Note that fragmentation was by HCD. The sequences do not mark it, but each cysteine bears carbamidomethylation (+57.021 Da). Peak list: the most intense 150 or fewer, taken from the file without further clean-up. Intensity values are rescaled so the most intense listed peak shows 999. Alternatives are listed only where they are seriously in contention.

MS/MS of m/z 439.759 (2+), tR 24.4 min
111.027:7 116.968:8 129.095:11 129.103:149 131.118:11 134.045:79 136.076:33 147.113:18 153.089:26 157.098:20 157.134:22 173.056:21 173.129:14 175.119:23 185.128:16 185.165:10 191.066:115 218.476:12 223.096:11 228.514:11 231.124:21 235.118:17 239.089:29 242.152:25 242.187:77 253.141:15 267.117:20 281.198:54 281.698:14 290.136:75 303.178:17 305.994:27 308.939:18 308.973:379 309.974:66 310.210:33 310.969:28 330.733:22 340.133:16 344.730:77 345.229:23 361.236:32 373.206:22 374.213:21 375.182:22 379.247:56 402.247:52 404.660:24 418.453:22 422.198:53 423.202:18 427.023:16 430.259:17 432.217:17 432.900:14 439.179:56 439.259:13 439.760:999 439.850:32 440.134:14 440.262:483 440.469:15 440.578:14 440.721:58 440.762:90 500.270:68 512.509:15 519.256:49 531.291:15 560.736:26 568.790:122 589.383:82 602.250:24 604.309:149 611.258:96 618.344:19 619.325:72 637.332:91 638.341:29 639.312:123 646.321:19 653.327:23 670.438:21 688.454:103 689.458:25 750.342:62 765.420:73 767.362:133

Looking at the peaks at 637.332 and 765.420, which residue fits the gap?
The distance between the peaks is 128.088, which fits the residue mass of lysine (K), 128.095.

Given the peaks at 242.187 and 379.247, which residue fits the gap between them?
The step is 137.060; histidine (H) has residue mass 137.059 and matches it.

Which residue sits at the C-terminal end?
Aspartate, written D.

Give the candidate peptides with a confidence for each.
1. IKHPIVGD	99%

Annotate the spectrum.
y1	134.045
y2-H2O	173.056
y2	191.066
b2	242.187
y3	290.136
b6++	344.730
b6++ isotope	345.229
b3-H2O	361.236
b3	379.247
p++	439.760
p++ isotope	440.262
y5	500.270
b5	589.383
y6-H2O	619.325
y6	637.332
y6 isotope	638.341
b6-H2O	670.438
b6	688.454
b6 isotope	689.458
y7	765.420

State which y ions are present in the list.
y1, y2, y3, y5, y6 and y7.